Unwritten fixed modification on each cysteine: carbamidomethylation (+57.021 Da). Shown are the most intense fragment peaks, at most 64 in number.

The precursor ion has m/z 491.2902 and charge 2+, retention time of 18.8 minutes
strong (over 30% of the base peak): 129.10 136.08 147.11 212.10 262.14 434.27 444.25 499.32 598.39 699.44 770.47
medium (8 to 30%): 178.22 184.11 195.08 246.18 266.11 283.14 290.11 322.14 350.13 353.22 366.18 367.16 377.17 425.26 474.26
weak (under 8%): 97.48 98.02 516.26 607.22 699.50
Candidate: NPATVGPVVK [99%]
Modified residues: none
Elemental formula: C44H76N12O13
Monoisotopic mass: 980.5655 Da
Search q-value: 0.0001
Order not fixed by the main ion series: G6-V8
Fragment ions:
y1 +K	147.11
y2 +V	246.18
y5 +GPV	499.32
y6 +V	598.39
y7 +T	699.44
y8 +A	770.47
y9^2 +P	434.27
b2 +NP	212.10
b3 +A	283.14
y1-H2O	129.10
y9-H2O^2	425.26
b2-NH3	195.08
b3-NH3	266.11
b4-H2O	366.18
b4-NH3	367.16
a2	184.11
internal-VGPV	353.22

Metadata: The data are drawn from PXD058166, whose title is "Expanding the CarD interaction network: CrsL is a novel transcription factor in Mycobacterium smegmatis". The biological material was derived from Mycolicibacterium smegmatis. Conditions of this sample: material: cells; genotype: ApeB-FLAG; treatment: anhydrotetracycline induction; dose: 10 ng/mL anhydrotetracycline; time: stationary phase (24 h); medium: Middlebrook 7H9 with 0.2% glycerol and 0.05% Tween 80; extract: anti-FLAG immunoprecipitation eluate. Peptides were produced with trypsin as the protease. Fragmentation: HCD; instrument: Orbitrap Fusion Lumos.